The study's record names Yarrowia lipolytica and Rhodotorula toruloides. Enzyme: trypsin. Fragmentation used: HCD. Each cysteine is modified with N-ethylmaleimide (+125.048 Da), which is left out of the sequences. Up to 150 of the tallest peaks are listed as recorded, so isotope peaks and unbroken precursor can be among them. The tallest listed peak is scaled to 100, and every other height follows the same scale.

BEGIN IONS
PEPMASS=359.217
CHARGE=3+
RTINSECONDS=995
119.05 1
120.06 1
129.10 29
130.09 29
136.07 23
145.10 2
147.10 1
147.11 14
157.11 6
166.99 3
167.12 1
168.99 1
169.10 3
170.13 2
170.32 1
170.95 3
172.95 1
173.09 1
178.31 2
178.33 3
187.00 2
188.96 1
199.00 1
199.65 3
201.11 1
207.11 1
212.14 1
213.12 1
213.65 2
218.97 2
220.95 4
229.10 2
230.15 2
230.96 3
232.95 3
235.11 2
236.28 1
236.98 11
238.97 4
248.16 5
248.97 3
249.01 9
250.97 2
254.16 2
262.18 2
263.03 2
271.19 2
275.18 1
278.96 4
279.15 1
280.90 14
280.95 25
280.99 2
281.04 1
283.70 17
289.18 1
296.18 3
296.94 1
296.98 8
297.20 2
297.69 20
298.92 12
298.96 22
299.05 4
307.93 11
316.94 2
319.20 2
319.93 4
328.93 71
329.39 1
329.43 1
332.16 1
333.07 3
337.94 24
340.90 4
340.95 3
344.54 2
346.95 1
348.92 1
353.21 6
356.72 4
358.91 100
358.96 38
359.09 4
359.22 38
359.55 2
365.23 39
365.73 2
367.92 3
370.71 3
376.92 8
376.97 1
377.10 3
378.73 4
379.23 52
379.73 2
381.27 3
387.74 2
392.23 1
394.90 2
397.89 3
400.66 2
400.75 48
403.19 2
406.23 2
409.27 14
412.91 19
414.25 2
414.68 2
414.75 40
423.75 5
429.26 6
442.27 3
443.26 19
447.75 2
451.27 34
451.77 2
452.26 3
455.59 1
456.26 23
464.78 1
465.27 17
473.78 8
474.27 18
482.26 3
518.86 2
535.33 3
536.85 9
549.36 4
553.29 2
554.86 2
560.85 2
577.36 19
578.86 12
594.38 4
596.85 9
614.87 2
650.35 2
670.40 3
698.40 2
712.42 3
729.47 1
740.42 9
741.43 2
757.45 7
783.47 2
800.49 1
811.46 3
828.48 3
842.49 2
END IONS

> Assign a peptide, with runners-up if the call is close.
1. RRLPAYATK, firm, 99%

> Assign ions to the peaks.
  379.23 b6^2+
  414.75 b7^2+
  359.22 precursor^3+
  130.09 y1-NH3
  129.10 y1-H2O
  456.26 b8-H2O^2+
  136.07 imm(Y)
  297.69 b5^2+
  577.36 b5-NH3
  465.27 b8^2+
  147.11 y1
  409.27 b3-NH3
  740.42 b6-NH3
  757.45 b6
  353.21 precursor-H2O^3+
  157.11 b2^2+
  248.16 y2
  594.38 b5
  370.71 b6-NH3^2+
  828.48 b7
  811.46 b7-NH3
  482.26 y4
  296.18 b2-NH3
  319.20 y3
  213.65 b3^2+
  406.23 b7-NH3^2+
  741.43 b6-NH3 iso1
  379.73 b6^2+ iso1
  403.19 int. PAYA
  650.35 y6
  359.55 precursor^3+ iso1
  230.15 y2-H2O
  553.29 y5
  262.18 b4^2+
  289.18 b5-NH3^2+
  332.16 int. PAY
  800.49 a7

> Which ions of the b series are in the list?
b2, b3, b4, b5, b6, b7 and b8.

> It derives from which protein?
ATP citrate synthase (Rt10032_c10g4086, A0A511KI61, Rhodotorula toruloides), residues 945 to 953; number of other genes with the same peptide: 3.

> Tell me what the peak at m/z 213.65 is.
For m/z 213.65, the assignment is b3^2+: the first 3 residues (RRL), charge 2+.

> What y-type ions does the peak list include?
y1, y2, y3, y4, y5 and y6.